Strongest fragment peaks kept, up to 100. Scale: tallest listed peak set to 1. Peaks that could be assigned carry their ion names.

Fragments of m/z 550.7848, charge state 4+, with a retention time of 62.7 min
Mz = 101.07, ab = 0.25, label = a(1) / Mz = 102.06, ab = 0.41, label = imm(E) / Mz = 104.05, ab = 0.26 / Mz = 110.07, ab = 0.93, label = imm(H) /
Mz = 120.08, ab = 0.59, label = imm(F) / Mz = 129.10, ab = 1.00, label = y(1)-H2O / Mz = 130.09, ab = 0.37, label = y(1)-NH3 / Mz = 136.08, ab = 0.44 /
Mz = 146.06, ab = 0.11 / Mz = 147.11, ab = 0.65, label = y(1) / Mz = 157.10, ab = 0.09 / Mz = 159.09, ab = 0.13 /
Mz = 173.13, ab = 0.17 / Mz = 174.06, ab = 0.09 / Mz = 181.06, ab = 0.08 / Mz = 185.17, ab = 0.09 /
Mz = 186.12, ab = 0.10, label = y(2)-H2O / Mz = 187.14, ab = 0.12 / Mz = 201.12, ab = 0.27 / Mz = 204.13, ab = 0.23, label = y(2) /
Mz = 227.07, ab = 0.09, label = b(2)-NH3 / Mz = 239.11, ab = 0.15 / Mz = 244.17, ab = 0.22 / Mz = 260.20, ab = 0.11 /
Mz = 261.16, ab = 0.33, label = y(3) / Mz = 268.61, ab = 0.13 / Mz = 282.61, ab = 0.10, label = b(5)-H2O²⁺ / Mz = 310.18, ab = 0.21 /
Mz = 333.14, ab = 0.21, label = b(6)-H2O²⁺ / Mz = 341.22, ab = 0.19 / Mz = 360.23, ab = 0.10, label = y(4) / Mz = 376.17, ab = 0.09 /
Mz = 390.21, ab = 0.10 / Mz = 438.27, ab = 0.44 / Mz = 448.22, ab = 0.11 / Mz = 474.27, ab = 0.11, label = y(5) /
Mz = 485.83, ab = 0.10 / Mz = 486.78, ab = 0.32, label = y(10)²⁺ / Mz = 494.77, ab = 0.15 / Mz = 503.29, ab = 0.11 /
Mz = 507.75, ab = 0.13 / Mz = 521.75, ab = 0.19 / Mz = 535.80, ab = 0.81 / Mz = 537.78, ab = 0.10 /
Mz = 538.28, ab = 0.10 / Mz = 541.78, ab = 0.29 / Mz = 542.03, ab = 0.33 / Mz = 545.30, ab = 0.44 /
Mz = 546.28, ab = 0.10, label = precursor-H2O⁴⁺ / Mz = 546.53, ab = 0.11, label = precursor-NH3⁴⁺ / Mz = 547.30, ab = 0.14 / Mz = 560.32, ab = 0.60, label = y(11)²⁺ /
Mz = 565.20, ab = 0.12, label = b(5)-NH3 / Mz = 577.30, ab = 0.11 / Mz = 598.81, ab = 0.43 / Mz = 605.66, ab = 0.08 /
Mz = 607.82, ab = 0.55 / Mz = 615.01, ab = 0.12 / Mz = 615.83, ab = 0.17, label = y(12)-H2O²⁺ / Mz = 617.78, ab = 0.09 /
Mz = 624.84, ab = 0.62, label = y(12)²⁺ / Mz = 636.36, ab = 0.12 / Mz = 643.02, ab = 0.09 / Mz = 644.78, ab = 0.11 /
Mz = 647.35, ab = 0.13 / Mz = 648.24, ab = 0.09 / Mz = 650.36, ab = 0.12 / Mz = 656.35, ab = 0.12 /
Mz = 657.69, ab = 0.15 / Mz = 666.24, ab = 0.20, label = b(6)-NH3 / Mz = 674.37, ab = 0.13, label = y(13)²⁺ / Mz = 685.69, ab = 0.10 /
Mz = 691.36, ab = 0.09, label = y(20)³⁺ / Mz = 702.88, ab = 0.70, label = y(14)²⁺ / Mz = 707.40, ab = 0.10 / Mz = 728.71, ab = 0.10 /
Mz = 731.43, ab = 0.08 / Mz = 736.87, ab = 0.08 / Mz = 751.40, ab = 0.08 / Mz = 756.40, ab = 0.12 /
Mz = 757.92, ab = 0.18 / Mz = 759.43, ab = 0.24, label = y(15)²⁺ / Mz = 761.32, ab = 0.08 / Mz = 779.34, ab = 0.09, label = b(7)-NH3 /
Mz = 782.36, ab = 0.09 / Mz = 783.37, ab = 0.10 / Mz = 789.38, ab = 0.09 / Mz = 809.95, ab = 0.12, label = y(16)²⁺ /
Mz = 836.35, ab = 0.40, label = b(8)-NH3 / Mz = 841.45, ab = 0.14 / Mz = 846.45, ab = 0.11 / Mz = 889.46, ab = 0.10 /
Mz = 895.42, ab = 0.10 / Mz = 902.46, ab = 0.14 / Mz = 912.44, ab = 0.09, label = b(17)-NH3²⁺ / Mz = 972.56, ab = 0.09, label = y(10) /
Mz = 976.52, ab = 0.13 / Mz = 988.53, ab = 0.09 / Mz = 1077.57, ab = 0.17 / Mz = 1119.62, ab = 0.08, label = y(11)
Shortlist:
  QDSNHTIGVEFGSRVVNVGGK - 99%
PTMs: none
Elemental formula: C93H150N30O32
Matched intensity: 47%
Bonds covered: 13 of 20
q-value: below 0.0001
Order taken from the database: D2-H5, G12-V16

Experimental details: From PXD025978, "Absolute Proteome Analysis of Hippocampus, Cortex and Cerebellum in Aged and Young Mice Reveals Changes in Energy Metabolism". Material from Mus musculus was analysed. Conditions of this sample: strain: C57BL/10J; extract: SDS lysate, MED FASP LysC and trypsin digest. The peptides come from proteins digested with trypsin. The peptide ions were fragmented by HCD; the mass spectrometer was Q Exactive HF.